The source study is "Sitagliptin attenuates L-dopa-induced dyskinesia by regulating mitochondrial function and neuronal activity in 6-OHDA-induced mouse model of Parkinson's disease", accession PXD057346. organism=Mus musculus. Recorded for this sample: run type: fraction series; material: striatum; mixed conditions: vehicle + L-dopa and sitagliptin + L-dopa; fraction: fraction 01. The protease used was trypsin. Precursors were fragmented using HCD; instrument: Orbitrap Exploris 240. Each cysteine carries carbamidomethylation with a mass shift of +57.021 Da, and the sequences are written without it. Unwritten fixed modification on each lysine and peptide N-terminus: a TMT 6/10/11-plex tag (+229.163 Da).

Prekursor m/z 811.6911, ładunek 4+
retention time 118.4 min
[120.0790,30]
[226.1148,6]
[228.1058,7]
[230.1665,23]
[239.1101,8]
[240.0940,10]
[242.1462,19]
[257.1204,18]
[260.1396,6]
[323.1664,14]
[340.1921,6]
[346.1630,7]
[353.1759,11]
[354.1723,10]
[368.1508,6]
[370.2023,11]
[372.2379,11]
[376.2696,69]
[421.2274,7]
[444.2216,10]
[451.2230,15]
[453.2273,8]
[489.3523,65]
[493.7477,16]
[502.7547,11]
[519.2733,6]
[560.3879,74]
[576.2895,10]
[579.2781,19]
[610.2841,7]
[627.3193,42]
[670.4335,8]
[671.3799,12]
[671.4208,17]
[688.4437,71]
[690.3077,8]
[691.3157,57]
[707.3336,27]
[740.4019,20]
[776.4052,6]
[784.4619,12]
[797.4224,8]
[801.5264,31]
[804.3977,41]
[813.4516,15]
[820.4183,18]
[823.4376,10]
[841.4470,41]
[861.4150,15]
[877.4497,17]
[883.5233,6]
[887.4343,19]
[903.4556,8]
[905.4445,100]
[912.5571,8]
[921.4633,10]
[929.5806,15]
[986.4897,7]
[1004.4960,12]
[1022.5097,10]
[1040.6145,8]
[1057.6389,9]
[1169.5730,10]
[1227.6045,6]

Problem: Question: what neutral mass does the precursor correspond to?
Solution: That works out to 3242.735 Da: (m/z − 1.00728) × 4.

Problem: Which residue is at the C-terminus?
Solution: Lysine, symbol K.

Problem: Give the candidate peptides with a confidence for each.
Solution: AAM[+15.9949]GDLTPPQQQQLTTFLQQLQALK - 99%

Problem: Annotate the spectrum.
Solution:
ion	m/z
immonium F	120.0790
PQ internal	226.1148
tag ion	230.1665
QL internal	242.1462
QQ internal	257.1204
PPQ internal	323.1664
PQQ internal	354.1723
QQL internal	370.2023
b2	372.2379
y1	376.2696
PPQQ internal	451.2230
y2	489.3523
b3	519.2733
y3	560.3879
b4	576.2895
PPQQQ internal	579.2781
PQQQQ internal	610.2841
b5-64	627.3193
y4-18	670.4335
y4-17	671.4208
y4	688.4437
b5	691.3157
PPQQQQ internal	707.3336
b6-64	740.4019
a6	776.4052
y5	801.5264
b6	804.3977
b7-64	841.4470
a7	877.4497
b7-18	887.4343
b7	905.4445
y6-17	912.5571
y6	929.5806
y7-17	1040.6145
y7	1057.6389
b10	1227.6045

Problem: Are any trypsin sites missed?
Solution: None.

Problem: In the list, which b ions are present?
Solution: b2, b3, b4, b5, b6, b7 and b10.

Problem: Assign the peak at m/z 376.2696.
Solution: Assignment for m/z 376.2696: y1, i.e. the last residue (K), charge 1+.

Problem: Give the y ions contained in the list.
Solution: y1, y2, y3, y4, y5, y6 and y7.